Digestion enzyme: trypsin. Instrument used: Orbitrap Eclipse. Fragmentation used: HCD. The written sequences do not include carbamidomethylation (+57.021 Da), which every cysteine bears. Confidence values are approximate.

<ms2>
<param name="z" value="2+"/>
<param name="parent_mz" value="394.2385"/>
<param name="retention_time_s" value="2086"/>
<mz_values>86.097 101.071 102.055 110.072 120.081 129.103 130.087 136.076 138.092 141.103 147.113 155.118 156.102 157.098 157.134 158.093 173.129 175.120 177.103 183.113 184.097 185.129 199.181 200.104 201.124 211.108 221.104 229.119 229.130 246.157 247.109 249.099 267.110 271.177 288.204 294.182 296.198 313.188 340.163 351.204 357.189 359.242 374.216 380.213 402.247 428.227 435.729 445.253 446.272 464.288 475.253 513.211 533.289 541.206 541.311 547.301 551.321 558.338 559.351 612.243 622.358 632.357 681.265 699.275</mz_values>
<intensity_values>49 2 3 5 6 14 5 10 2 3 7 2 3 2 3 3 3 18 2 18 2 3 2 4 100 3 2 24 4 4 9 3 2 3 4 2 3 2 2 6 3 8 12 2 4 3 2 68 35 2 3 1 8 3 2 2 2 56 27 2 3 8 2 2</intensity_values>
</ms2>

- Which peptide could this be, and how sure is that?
  EVISAIR 0.95

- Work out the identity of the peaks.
  Imm-L/I = 86.097 | a1 = 102.055 | internal AI-CO = 157.134 | y1-NH3 = 158.093 | y1 = 175.120 | internal AI = 185.129 | a2 = 201.124 | b2-H2O = 211.108 | b2 = 229.119 | y2-NH3 = 271.177 | y2 = 288.204 | y3 = 359.242 | y4 = 446.272
Apparently also in the isolation window: EYEHASLGFK, 3+, precursor 394.19. Ions: y1 = 147.113 | y2 = 294.182 | y3 = 351.204 | y4 = 464.288 | y5 = 551.321 | y6 = 622.358